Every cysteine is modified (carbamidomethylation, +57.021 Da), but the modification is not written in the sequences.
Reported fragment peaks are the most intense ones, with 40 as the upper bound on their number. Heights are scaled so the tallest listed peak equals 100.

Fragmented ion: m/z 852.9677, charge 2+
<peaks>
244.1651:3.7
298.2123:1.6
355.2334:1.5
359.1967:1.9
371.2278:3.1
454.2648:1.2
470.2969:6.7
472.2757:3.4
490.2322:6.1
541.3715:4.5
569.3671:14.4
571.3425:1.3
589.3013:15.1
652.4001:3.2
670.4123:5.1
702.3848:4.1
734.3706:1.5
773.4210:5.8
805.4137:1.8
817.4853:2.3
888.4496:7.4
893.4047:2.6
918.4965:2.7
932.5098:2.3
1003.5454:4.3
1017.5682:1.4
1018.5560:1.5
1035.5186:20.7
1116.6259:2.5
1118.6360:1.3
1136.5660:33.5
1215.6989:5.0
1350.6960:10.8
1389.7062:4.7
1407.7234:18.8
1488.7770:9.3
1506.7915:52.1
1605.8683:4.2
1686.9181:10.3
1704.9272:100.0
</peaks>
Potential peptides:
1) VVVGK(hib)TFDAIVMDPK, probability 0.90
Molecular formula: C78H129N17O23S
Calculated monoisotopic mass: 1703.9168 Da
Cleavages seen: 13 of 14
From protein: Protein disulfide-isomerase A4 (Pdia4, P08003)
Position in protein: 522-536
Species: Mus musculus
Explained peaks: {"244.1651": "y2", "359.1967": "y3", "490.2322": "y4", "589.3013": "y5", "702.3848": "y6", "773.4210": "y7", "888.4496": "y8", "1035.5186": "y9", "1136.5660": "y10", "1350.6960": "y11", "1407.7234": "y12", "1506.7915": "y13", "1605.8683": "y14", "298.2123": "b3", "355.2334": "b4", "569.3671": "b5", "670.4123": "b6", "817.4853": "b7", "932.5098": "b8", "1003.5454": "b9", "1116.6259": "b10", "1215.6989": "b11", "1389.7062": "y12-H2O", "1488.7770": "y13-H2O", "652.4001": "b6-H2O", "541.3715": "a5", "1704.9272": "precursor", "371.2278": "int VGK(hib)", "470.2969": "int VVGK(hib)", "472.2757": "int VGK(hib)T"}

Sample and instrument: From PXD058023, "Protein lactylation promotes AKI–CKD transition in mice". The sample was obtained from Mus musculus. Experimental condition: material: kidney. The protease used was trypsin. Analysis was carried out on timsTOF Pro. Note that fragments of known charge are reported as if singly charged.